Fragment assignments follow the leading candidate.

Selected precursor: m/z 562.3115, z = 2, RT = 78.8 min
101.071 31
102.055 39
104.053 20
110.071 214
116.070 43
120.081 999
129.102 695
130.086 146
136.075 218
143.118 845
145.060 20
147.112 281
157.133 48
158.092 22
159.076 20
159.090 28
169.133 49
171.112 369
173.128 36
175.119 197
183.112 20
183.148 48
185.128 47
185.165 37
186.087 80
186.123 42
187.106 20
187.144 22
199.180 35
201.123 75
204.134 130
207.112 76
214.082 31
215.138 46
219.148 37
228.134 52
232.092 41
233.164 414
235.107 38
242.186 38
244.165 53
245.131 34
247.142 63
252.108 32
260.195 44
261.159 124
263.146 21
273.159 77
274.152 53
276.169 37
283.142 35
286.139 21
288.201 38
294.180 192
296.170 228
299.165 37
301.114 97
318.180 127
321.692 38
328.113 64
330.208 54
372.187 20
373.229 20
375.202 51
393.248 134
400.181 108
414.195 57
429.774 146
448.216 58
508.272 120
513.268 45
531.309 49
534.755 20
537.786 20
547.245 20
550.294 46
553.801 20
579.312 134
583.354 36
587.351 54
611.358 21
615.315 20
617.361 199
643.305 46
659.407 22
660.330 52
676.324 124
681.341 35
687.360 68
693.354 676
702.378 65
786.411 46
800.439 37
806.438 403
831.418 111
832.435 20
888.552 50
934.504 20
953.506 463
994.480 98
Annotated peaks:
m/z 147.112: y1
m/z 294.180: y2
m/z 393.248: y3
m/z 508.272: y4
m/z 579.312: y5
m/z 693.354: y6
m/z 806.438: y7
m/z 953.506: y8
m/z 171.112: b2
m/z 318.180: b3
m/z 129.102: y1-H2O
m/z 130.086: y1-NH3
m/z 276.169: y2-H2O
m/z 676.324: y6-NH3
m/z 143.118: a2
m/z 553.801: parent-NH3++
m/z 158.092: int NA-CO
m/z 186.087: int NA
m/z 219.148: int VF-CO
m/z 228.134: int LN
m/z 233.164: int FL-CO
m/z 247.142: int VF
m/z 261.159: int FL
m/z 286.139: int ADV
m/z 301.114: int NAD
m/z 375.202: int FLN
m/z 400.181: int NADV
m/z 414.195: int LNAD
m/z 120.081: F immonium
Possible sequences:
1. AVFLNADVFK | 99%
Modifications: none | Elemental formula: C54H82N12O14 | Monoisotopic mass: 1122.6073 Da | Intensity explained: 64% | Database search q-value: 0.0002 | From protein: Ribosomal RNA large subunit methyltransferase I (rlmI, Q9KSA5) | Organism: Vibrio cholerae

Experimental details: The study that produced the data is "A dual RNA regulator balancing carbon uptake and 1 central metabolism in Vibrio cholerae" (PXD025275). Biological source: Vibrio cholerae O1 biovar El Tor str. N16961. The sample: material: cell lysate immunoprecipitate; genotype: wild type with SPA-tagged vcdP over-expression plasmid; treatment: anti-FLAG pull-down; medium: LB; time: mid-log phase. Proteolysis: trypsin. Recorded with HCD fragmentation (instrument: Q Exactive Plus).